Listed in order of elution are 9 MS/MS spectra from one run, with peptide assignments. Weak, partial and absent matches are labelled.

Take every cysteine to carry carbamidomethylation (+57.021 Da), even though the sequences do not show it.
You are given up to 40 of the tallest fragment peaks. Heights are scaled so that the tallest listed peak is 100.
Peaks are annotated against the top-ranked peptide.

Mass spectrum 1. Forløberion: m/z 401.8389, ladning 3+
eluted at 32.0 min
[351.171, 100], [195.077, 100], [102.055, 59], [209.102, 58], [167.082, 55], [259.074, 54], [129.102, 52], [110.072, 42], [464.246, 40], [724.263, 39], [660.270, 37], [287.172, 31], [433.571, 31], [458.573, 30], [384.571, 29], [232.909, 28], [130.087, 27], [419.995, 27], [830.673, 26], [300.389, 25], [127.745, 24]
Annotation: no assignments
Rank 1: none found
Observed mass: 1202.495 Da

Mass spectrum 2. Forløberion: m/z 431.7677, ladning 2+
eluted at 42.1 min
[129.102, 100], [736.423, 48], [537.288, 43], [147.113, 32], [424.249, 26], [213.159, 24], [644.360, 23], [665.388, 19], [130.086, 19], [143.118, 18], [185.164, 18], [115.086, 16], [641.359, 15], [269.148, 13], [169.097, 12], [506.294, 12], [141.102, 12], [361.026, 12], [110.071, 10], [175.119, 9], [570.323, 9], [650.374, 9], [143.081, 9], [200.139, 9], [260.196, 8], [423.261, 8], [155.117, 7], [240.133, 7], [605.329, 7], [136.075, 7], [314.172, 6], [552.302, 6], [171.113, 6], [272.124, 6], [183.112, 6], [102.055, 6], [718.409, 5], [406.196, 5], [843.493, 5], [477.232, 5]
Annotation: y5 = 537.288, b2 = 213.159, a2 = 185.164, y5^2 = 269.148, imm. H = 110.071, y1 = 175.119, y6 = 650.374
Rank 1: LVIPAHGR (confidence 25%); else LVLPAHGR (confidence 25%)
Observed mass: 861.521 Da
Probably mixed in: KALEYLK, charge 2, m/z 432.76; its peaks: y1 = 147.113, b2 = 200.139, y2 = 260.196, y3 = 423.261, y4 = 552.302, b5 = 605.329, y5 = 665.388, b6 = 718.409, y6 = 736.423

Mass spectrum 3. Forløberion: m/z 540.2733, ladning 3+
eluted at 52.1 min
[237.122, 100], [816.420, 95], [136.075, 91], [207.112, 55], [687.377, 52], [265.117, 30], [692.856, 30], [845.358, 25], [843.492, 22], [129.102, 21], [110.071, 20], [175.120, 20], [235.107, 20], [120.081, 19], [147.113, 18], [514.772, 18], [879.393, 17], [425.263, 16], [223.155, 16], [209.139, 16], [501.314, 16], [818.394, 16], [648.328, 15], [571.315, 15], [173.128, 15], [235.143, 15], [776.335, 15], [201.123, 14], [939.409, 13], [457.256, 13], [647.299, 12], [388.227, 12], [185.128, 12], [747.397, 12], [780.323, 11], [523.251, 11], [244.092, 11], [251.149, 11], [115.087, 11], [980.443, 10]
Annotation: no assignments
Rank 1: unknown
Observed mass: 1617.798 Da

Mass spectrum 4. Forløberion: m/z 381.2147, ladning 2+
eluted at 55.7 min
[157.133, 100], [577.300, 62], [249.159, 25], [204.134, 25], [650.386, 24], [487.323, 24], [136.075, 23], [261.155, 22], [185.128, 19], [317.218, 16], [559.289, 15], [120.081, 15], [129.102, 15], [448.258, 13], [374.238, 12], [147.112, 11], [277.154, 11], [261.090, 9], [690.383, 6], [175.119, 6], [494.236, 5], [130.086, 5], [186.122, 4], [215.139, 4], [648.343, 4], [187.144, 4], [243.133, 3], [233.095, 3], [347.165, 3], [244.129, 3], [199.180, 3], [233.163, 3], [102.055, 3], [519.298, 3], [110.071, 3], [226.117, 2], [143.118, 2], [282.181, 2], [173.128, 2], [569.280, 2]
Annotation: a2 = 157.133, y5 = 577.300, y2 = 204.134, b2 = 185.128, y3 = 317.218, y5-H2O = 559.289, y1-H2O = 129.102, y4 = 448.258, y1 = 147.112, internal EM = 261.090, y6 = 690.383, y1-NH3 = 130.086, y2-H2O = 186.122, internal IE-CO = 215.139, internal IE = 243.133, internal EM-CO = 233.095, imm. E = 102.055
Rank 1: AIEMLGK (confidence 98%)
Mass error: -0.6 ppm; Matched intensity: 61%; Observed mass: 760.415 Da; Residues the ladder does not order: none

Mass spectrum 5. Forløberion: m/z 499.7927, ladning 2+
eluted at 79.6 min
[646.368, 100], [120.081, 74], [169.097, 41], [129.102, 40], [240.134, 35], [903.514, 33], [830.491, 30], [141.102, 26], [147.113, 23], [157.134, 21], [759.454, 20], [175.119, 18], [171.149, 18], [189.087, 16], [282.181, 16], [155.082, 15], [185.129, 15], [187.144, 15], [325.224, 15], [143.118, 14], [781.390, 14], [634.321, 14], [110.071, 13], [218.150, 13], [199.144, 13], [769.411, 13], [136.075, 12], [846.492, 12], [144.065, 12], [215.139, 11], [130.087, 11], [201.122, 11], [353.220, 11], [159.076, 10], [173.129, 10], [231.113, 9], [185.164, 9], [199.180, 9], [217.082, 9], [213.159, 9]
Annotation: y5 = 646.368, imm. F = 120.081, b2 = 169.097, b3 = 240.134, y7 = 830.491, a2 = 141.102, internal AL-CO = 157.134, y6 = 759.454, y1 = 175.119, internal PAL = 282.181, internal AL = 185.129, a4 = 325.224, b4 = 353.220
Rank 1: APALPQFVR (confidence 60%)
Observed mass: 997.571 Da

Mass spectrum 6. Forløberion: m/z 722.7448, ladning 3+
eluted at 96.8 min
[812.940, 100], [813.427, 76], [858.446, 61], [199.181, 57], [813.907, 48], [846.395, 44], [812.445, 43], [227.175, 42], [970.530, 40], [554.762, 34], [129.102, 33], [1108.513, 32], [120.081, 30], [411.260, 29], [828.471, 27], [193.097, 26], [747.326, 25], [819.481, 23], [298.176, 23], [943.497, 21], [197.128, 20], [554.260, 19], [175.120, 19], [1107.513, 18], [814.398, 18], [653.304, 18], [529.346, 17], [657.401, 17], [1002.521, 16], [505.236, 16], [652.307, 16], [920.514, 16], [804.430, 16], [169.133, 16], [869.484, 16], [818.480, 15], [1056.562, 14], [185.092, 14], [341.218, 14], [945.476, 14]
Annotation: no assignments
Rank 1: no confident match
Observed mass: 2165.213 Da

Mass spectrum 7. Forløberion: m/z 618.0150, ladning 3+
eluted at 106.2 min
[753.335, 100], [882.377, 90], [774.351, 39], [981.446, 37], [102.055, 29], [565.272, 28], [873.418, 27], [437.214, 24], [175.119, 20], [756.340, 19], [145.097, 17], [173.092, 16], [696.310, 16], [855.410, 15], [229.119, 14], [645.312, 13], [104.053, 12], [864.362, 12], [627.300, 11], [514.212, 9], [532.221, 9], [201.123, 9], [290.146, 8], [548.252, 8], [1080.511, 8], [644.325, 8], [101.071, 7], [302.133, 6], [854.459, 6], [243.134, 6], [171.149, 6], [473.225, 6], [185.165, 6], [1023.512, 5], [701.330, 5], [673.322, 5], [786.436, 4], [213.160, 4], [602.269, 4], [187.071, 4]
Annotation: a1 = 102.055, imm. M = 104.053, b5-NH3 = 627.300, b5 = 644.325, b7 = 854.459, y7 = 786.436
Rank 1: ERLNMPILVINDSPIK (confidence 50%)
Observed mass: 1851.023 Da
Probably mixed in: TAETELEVVEGMQFDR, charge 3, m/z 618.62; its peaks: b2 = 173.092, y1 = 175.119, y2 = 290.146, b3 = 302.133, y3 = 437.214, b5 = 532.221, y4 = 565.272, b6 = 645.312, y5 = 696.310, y6 = 753.335, b7 = 774.351, b8 = 873.418, y7 = 882.377, y8 = 981.446, y9 = 1080.511

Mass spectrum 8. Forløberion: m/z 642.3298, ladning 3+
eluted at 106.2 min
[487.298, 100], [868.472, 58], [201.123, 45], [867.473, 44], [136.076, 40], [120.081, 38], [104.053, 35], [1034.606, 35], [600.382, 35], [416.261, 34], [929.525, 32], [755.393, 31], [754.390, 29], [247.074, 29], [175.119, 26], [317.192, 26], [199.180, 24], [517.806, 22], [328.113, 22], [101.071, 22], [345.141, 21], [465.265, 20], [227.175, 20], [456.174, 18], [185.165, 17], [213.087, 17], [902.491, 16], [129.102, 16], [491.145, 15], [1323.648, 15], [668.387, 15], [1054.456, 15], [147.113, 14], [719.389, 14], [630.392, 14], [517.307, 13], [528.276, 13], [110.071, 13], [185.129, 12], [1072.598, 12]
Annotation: imm. M = 104.053, y10 = 1034.606, b2 = 247.074, y1 = 175.119, y3 = 317.192, y10^2 = 517.806, b4 = 491.145, y13^2 = 668.387, y6 = 630.392, y5 = 517.307, imm. H = 110.071
Rank 1: MDEDVLSTPGHLISLAAR (confidence 90%)
Mass error: -2.5 ppm; Matched intensity: 24%; Observed mass: 1923.968 Da; Residues the ladder does not order: M1-D2, E3-D4, L6-T8, P9-L12, S14-L15
Probably mixed in: IGLDHFALPDDQLAVAAR, charge 3, m/z 641.34; its peaks: y4 = 416.261, y5 = 487.298, y6 = 600.382, b7 = 754.390, b8 = 867.473

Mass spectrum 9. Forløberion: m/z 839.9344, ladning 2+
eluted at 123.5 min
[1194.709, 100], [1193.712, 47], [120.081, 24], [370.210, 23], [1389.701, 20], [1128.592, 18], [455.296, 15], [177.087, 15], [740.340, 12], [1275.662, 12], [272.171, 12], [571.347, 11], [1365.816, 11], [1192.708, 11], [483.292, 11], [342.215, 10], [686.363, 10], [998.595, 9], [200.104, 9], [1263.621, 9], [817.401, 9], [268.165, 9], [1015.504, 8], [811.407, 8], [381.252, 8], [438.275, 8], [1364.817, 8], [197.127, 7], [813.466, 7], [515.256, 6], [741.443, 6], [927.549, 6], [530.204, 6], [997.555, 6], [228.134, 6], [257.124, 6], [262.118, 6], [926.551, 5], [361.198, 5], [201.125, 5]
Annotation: no assignments
Rank 1: none found
Observed mass: 1677.854 Da

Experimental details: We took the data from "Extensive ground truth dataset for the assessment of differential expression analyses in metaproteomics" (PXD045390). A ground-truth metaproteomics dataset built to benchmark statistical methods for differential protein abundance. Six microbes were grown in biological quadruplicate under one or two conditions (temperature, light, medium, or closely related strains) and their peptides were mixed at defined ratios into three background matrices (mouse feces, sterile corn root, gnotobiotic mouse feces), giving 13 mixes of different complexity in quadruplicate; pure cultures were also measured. Protease for the digest: trypsin. For these measurements the instrument was Orbitrap Exploris 480 and fragmentation was done by HCD.